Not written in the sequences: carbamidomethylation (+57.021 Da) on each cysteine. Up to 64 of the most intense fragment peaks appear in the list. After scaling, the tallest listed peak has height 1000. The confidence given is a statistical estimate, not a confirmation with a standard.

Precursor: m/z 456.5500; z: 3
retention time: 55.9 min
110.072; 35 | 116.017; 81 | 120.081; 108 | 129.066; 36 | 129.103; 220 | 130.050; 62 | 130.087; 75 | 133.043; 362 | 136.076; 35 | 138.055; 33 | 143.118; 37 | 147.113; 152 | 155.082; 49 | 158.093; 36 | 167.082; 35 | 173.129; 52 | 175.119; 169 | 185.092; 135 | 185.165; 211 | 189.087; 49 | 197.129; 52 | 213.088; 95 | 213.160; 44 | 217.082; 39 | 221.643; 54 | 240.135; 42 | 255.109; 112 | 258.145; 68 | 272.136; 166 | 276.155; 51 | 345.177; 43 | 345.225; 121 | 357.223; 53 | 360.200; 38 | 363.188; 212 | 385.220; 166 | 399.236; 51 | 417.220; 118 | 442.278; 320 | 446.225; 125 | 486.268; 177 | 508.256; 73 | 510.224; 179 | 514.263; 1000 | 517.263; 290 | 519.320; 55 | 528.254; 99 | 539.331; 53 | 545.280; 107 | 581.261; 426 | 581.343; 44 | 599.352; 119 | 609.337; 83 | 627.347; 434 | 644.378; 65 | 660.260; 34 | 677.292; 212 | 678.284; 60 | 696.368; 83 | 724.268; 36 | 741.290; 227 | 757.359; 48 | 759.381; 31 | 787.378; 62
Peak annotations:
- 147.113: y1
- 276.155: y2
- 363.188: y3
- 510.224: y4
- 581.261: y5
- 741.290: y6
- 272.136: b2
- 385.220: b3
- 514.263: b4
- 627.347: b5
- 787.378: b6
- 129.103: y1-H2O
- 130.087: y1-NH3
- 258.145: y2-H2O
- 345.177: y3-H2O
- 446.225: y4-CH4SO
- 517.263: y5-CH4SO
- 677.292: y6-CH4SO
- 724.268: y6-NH3
- 255.109: b2-NH3
- 609.337: b5-H2O
- 357.223: a3
- 486.268: a4
- 599.352: a5
- 759.381: a6
- 189.087: internal SE-CO
- 217.082: internal SE
- 399.236: internal RIE
- 133.043: immonium C(cam)
Possible identities: {"DRIELCAM(ox)SEK": "99%"}
Modifications: oxidation on M8
Formula: C54H94N16O21S2
Precursor mass error: +4.4 ppm
Cleavages seen: 9 of 10
From protein: SWI/SNF-related matrix-associated actin-dependent regulator of chromatin subfamily A containing DEAD/H box 1 (SMARCAD1, Q9H4L7)
Location: 736-746
Organism: Homo sapiens
Neutral mass: 1366.628 Da
Residues the ladder does not order: D1-R2

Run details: organism=Homo sapiens. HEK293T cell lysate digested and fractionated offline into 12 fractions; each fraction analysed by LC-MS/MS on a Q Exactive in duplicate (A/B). The sample: strain: HEK293T; material: cells; method: Q Exactive, data-dependent MS/MS. The sample was digested using trypsin. Fragmented by HCD.